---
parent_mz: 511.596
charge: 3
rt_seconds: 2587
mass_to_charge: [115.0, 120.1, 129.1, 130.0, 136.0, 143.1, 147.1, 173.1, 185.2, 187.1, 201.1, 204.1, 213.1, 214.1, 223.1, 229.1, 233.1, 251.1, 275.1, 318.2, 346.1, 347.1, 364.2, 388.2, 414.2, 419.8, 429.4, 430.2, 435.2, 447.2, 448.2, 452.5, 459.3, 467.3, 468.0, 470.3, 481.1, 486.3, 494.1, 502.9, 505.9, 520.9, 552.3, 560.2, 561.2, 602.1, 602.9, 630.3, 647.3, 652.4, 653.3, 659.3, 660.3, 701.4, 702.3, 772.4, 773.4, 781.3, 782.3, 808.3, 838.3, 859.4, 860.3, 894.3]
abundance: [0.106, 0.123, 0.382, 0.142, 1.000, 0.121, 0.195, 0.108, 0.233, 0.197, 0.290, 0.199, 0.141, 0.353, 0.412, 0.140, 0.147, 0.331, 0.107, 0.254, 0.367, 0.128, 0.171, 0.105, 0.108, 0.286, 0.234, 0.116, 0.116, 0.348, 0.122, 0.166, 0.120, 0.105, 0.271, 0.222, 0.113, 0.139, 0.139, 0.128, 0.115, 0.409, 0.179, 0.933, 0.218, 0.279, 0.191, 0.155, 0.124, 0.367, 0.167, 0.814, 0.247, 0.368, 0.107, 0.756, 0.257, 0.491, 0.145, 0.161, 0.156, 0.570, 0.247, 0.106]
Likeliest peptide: GGNTYTTHALELAGK
P(correct): 99%
Runners-up: -
Mods: none
Calculated monoisotopic mass: 1531.7631 Da
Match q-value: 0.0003
Stretches of unproven order: T4-Y5, L10-E11
Annotated peaks: {"b2": 115.0, "y1-H2O": 129.1, "Imm-Y": 136.0, "y1": 147.1, "a3": 201.1, "y2": 204.1, "b3": 229.1, "y3": 275.1, "y4": 388.2, "y8 2+": 419.8, "b9 2+": 452.5, "y9 2+": 470.3, "p-H2O 3+": 505.9, "y10 2+": 520.9, "y6": 630.3, "y7": 701.4, "y7 isotope": 702.3, "y8": 838.3}

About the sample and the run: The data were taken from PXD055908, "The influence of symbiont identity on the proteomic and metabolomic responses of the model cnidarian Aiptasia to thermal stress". Material from Exaiptasia diaphana was analysed. Recorded for this sample: material: host tissue fraction (symbionts removed). Protease used: trypsin. Instrument used: Orbitrap Fusion Lumos. Fragmentation used: HCD. Low-resolution MS/MS; allow 0.5 m/z on fragment masses.